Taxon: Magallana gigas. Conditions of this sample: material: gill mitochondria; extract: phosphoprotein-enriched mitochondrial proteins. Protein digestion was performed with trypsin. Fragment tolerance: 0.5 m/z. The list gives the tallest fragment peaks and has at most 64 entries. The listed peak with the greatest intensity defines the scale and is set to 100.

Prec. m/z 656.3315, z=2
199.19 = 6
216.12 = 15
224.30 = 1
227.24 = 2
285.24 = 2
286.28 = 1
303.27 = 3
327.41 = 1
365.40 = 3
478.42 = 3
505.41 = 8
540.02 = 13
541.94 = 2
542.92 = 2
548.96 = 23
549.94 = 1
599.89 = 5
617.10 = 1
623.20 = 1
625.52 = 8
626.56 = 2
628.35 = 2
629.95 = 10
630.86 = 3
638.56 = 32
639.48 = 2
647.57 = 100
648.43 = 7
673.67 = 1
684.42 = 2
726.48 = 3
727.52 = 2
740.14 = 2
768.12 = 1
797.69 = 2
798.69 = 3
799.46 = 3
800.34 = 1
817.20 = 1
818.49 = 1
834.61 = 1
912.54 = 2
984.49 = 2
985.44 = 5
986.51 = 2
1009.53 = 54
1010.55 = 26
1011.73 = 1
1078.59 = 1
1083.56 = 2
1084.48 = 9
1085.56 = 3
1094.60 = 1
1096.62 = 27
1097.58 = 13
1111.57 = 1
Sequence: NTSPDATFIFAK
Assignment confidence: 0.99
Other contenders: n/a
PTMs: none
Cleavages seen: 7 of 11
Peak annotations:
199.19 b2-NH3
216.12 b2
303.27 b3
365.40 y3
478.42 y4
505.41 y9++
540.02 y10-H2O++
548.96 y10++
625.52 y5
626.56 y5 iso1
647.57 precursor-H2O++
726.48 y6
727.52 y6 iso1
912.54 y8
1009.53 y9
1010.55 y9 iso1
1096.62 y10
1097.58 y10 iso1